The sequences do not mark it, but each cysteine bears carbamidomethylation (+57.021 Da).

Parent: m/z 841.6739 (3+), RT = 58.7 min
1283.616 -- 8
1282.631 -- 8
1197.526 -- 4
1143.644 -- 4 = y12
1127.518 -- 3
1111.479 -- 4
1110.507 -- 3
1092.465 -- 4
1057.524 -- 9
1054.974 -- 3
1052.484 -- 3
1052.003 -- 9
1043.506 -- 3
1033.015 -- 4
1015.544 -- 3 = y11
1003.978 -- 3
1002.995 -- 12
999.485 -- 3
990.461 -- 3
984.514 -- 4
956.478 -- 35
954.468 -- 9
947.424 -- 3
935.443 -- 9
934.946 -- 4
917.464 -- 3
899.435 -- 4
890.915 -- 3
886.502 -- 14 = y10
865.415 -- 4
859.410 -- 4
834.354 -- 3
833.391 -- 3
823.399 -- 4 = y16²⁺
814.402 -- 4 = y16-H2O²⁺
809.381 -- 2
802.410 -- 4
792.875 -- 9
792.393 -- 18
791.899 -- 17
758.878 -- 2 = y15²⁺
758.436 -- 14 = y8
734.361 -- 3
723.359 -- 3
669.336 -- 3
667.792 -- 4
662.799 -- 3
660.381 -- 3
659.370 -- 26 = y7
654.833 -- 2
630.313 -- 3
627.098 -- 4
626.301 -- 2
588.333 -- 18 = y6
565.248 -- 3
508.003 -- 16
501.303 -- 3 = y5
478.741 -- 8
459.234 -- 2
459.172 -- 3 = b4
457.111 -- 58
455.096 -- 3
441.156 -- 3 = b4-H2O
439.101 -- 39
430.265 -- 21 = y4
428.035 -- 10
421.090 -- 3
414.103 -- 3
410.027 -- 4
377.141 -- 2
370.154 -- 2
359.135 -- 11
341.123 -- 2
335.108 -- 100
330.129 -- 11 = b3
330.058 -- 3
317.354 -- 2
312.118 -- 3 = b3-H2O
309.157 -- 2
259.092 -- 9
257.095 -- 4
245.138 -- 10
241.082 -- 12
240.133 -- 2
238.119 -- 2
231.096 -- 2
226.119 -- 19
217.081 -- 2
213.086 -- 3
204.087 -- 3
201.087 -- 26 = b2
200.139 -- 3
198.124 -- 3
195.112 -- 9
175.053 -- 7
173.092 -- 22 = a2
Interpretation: AEEEAS[Phospho]T[Phospho]EEEDKEGAVASAPSVK
Confidence: 99%
Theoretical neutral mass: 2521.9986 Da; Intensity explained: 23%; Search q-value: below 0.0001; Precursor neutral mass: 2522.000 Da

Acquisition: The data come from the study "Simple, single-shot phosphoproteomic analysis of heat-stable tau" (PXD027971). Species in the dataset: Macaca mulatta and Rattus norvegicus. Sample details: material: dorsolateral prefrontal cortex; time: 28.6 years of age; age group: aged; extract: heat-stable fraction, TiO2 phosphopeptide enrichment. The proteins had been digested by trypsin. The data come from Q Exactive.